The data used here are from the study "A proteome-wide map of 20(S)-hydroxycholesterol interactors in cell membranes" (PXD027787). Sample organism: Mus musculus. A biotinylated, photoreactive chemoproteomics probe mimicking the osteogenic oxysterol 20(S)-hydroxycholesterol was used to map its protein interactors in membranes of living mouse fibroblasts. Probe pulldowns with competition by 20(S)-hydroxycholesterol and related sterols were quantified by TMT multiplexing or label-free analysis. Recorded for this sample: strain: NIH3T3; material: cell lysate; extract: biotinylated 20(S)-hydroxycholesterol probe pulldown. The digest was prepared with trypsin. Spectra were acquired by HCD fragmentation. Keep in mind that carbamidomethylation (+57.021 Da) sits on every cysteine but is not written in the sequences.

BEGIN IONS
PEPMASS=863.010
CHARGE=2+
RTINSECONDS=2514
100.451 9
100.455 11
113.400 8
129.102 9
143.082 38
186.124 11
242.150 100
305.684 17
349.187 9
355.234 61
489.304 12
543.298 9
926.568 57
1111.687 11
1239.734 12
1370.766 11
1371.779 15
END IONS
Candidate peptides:
  (+43.01)-VVIMGAGKPAAVVLQTK (very likely, 90%)
Elemental formula: C77H137N21O21S; Intensity explained: 80%; Precursor neutral mass: 1724.005 Da
Annotation:
* 129.102 = y1-H2O
* 143.082 = b1
* 186.124 = int. GK
* 242.150 = b2
* 355.234 = b3
* 489.304 = y4
* 543.298 = b5
* 926.568 = y9
* 1111.687 = y11
* 1239.734 = y13